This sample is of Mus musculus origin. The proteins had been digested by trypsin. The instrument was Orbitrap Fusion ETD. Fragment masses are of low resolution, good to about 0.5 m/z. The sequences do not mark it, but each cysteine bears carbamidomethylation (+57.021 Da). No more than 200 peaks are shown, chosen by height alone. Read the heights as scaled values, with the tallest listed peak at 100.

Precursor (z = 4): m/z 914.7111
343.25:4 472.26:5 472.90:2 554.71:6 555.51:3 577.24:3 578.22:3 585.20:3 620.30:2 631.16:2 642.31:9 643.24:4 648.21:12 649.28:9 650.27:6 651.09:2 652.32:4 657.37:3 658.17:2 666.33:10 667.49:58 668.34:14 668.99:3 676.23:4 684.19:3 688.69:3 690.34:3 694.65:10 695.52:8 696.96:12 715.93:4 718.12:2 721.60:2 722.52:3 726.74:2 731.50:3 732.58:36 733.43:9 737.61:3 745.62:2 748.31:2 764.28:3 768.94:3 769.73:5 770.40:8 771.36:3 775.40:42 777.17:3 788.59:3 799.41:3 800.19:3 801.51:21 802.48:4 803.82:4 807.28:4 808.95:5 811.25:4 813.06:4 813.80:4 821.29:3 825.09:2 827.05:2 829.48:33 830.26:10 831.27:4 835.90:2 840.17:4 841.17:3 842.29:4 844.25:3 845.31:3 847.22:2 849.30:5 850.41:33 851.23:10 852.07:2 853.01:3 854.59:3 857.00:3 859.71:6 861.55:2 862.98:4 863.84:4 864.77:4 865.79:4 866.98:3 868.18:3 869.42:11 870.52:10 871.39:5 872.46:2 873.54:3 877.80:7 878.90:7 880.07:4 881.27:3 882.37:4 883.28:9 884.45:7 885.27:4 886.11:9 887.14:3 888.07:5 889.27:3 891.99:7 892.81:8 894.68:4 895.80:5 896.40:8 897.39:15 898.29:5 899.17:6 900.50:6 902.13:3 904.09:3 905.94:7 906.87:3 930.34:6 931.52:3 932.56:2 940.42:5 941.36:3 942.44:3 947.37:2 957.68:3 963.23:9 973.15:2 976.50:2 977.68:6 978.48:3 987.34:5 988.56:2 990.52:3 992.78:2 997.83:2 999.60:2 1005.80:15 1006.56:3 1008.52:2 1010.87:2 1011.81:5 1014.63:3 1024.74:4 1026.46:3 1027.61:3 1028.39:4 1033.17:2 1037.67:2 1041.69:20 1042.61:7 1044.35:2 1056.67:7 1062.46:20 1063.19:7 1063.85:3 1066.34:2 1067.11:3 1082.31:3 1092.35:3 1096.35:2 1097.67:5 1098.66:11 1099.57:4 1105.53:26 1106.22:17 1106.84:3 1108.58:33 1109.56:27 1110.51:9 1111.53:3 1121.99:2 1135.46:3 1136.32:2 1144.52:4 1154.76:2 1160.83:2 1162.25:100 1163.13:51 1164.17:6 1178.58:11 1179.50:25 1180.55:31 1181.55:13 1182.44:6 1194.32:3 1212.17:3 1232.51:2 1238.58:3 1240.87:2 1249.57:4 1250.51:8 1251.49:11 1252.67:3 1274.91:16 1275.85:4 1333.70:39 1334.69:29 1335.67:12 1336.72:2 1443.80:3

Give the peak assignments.
y3 = 343.25, y4 = 472.26, y6 = 642.31, y7 = 770.40, y8 = 869.42, y11 = 1108.58, y13 = 1333.70, y13^2+ = 667.49, b10 = 1135.46, b12^2+ = 696.96, b15^2+ = 829.48, b19^2+ = 1041.69, b20^3+ = 732.58, b21^2+ = 1162.25, b21^3+ = 775.40, b23^2+ = 1274.91, b23^3+ = 850.41, b30^3+ = 1062.46, b31^3+ = 1105.53, b28^3+ or y28^3+ = 1005.80, y6 isotope = 643.24, y7 isotope = 771.36, y11 isotope = 1109.56, b10 isotope = 1136.32, y13 isotope = 1334.69

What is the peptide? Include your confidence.
GPEEDLSHRNQEPPAPAQQLQPQPAAVQGLEPAR
Reliability: 99%